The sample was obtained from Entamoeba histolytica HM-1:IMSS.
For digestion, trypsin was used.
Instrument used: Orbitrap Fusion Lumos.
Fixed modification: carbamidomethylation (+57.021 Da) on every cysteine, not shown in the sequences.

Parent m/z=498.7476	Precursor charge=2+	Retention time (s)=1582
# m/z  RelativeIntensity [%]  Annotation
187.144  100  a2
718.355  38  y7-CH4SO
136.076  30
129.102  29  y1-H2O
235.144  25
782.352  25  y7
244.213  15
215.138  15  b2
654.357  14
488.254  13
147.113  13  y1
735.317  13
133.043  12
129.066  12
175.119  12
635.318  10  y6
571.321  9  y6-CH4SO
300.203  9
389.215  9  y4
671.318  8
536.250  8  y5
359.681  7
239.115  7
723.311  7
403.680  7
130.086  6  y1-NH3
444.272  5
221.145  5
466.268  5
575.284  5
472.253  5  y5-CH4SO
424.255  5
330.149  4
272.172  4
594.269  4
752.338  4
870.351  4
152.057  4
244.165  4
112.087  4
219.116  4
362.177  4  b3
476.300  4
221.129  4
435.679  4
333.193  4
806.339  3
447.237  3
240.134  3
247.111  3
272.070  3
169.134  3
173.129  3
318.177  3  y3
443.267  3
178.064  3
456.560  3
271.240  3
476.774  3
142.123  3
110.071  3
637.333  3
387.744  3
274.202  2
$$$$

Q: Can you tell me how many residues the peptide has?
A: The peptide is 9 residues long.

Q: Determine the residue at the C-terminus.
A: Lysine, i.e. K.

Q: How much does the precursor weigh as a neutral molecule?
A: M = (m/z − 1.00728) × 2 = 995.481 Da.

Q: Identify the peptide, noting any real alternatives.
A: TIM(ox)VM(ox)AGNK
Match confidence: very high, 99%
Could also be: none found
Further peaks fit a co-eluting peptide: GAM(ox)EM(ox)NWK, charge 2, m/z 499.71; its peaks: 129.066 [b2] | 333.193 [y2] | 447.237 [y3] | 594.269 [y4] | 723.311 [y5] | 870.351 [y6]